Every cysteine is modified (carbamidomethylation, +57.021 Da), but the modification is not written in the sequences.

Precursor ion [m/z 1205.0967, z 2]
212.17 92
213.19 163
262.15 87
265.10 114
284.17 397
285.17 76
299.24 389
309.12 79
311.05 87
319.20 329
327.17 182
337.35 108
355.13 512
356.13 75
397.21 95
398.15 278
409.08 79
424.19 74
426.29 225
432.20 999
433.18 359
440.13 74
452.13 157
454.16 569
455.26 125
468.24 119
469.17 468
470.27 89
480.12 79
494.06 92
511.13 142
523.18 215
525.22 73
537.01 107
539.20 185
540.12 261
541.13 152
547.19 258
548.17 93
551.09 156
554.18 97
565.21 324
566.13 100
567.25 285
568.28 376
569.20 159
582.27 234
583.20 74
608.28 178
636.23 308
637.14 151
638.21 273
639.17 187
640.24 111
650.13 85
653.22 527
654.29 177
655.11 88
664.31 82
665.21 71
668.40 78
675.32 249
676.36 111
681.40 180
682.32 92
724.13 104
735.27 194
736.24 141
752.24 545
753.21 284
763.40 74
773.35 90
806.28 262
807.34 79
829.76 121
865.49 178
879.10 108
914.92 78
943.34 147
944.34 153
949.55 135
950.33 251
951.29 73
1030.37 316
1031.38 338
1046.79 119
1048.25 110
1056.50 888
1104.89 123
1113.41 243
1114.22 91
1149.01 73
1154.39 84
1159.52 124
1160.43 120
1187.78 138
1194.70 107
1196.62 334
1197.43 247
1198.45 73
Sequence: LANPDAAVITNIGESHMQDLGSR, 99%
Modified residues: none | Molecular formula: C100H165N31O36S | Calculated monoisotopic mass: 2408.1754 Da | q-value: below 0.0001 | Protein's organism: Bacillus subtilis | Neutral mass: 2408.179 Da | Residues whose order the peaks leave open: A2-N3, P4-D5, T10-G13, S22-R23
Ions assigned:
262.15: y2
299.24: b3
319.20: y3
432.20: y4
433.18: y4 isotope
494.06: b5-NH3
511.13: b5
547.19: y5
548.17: y5 isotope
554.18: a6
565.21: b6-NH3
566.13: b6-NH3 isotope
582.27: b6
583.20: b6 isotope
636.23: b7-NH3
637.14: b7-NH3 isotope
653.22: b7
654.29: b7 isotope
675.32: y6
676.36: y6 isotope
735.27: b8-NH3
752.24: b8
753.21: b8 isotope
806.28: y7
807.34: y7 isotope
865.49: b9
943.34: y8
1030.37: y9
1056.50: y20^2+
1149.01: y22^2+
1159.52: y10

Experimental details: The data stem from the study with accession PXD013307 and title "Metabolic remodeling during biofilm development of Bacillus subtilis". The sample originates from Bacillus subtilis subsp. subtilis NCIB 3610 = ATCC 6051 = DSM 10. The sample: strain: NCIB 3610; material: pellicle biofilm cells; time: 28 h. The protease used was trypsin. Fragmentation technique: HCD. The fragment scans are low resolution (about ±0.5 m/z).